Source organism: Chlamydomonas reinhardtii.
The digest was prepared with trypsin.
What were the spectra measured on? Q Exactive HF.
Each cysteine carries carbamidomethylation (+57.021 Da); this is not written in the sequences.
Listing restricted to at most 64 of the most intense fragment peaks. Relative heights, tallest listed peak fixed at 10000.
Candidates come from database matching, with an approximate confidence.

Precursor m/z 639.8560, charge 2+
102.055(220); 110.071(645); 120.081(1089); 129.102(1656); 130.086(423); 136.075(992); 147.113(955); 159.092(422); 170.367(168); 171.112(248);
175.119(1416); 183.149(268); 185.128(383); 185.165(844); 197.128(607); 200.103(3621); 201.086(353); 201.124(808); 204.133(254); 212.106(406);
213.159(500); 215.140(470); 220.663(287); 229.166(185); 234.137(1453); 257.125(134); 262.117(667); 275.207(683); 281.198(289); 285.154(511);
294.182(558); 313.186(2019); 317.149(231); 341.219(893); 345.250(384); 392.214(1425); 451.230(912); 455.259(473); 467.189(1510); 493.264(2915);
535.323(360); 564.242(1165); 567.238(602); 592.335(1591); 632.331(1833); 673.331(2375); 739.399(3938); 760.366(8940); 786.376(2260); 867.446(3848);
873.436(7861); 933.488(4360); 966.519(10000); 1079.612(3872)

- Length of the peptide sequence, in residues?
  It has 12 residues.

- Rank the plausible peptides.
  AQLVQFVTGTSK
Probability correct: 0.99

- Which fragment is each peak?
  * 120.081 = imm. F
* 129.102 = y1-H2O
* 130.086 = y1-NH3
* 147.113 = y1
* 185.165 = LV-CO internal
* 200.103 = b2
* 201.124 = VT internal
* 213.159 = LV internal
* 313.186 = b3
* 341.219 = QLV internal
* 392.214 = y4
* 493.264 = y5
* 592.335 = y6
* 739.399 = y7
* 867.446 = y8
* 966.519 = y9
* 1079.612 = y10